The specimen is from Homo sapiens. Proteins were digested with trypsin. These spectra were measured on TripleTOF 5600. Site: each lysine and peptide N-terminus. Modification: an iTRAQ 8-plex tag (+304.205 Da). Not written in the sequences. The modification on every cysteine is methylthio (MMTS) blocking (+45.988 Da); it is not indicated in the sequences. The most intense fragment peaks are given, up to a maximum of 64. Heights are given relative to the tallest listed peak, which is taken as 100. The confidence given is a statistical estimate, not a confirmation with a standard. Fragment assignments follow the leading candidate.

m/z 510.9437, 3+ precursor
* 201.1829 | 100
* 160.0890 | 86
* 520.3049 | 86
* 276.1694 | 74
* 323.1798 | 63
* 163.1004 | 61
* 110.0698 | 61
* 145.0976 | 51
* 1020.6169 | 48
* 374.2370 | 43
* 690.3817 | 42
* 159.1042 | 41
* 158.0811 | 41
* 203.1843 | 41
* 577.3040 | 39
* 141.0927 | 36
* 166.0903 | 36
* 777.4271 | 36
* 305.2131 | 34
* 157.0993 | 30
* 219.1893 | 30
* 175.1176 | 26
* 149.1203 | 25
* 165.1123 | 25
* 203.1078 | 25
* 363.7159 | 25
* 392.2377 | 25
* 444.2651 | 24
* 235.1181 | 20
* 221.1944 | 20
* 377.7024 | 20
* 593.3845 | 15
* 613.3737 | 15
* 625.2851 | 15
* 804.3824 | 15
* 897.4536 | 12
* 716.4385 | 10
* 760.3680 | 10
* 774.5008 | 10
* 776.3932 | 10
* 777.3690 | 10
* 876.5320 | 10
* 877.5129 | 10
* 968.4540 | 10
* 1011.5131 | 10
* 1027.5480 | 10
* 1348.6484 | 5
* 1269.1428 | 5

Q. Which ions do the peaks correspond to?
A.
175.1176 y1
276.1694 y2
203.1078 y3++
577.3040 y5
690.3817 y6
1011.5131 y9
392.2377 b1
520.3049 b2
897.4536 y8-NH3
110.0698 Imm-H
305.2131 intact tag

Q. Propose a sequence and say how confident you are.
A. SQPHSLATETR - confident

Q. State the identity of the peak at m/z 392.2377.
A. At m/z 392.2377 the ion is b1, which denotes the first residue (S), charge 1+.